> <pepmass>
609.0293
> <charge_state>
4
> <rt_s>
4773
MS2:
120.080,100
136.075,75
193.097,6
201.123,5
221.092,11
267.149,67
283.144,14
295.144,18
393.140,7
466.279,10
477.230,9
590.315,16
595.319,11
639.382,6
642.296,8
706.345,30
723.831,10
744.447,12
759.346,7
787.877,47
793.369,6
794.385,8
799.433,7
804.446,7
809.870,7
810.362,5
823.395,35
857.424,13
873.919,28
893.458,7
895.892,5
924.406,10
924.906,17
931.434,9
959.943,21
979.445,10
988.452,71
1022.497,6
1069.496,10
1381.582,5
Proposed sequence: FFYGGDTAYWRPDFDEYRK (99%)
Molecular formula: C116H149N27O32
Error: +0.8 ppm
Intensity explained: 76%
Bonds covered: 12 of 18
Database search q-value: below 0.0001
From protein: N-acyl-phosphatidylethanolamine-hydrolyzing phospholipase D family protein (TGME49_320490, A0A125YX08)
Location: 661-679
Stretches of unproven order: W10-R11, P12-D13, F14-D15, Y17-K19
Peaks accounted for:
466.279	y3
595.319	y4
857.424	y6
1069.496	y8
706.345	y10^2
787.877	y11^2
823.395	y12^2
873.919	y13^2
931.434	y14^2
959.943	y15^2
988.452	y16^2
295.144	b2
979.445	y16-H2O^2
267.149	a2
193.097	internal YG-CO
221.092	internal YG
393.140	internal YGGD
120.080	immonium F
136.075	immonium Y

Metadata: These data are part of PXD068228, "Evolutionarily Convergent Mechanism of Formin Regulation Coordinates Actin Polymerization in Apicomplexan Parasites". Organism(s): Toxoplasma gondii ME49. Sample conditions: strain: ME49; extract: in-gel tryptic digest. Enzyme used for proteolysis: trypsin. The measurements were made on Orbitrap Eclipse.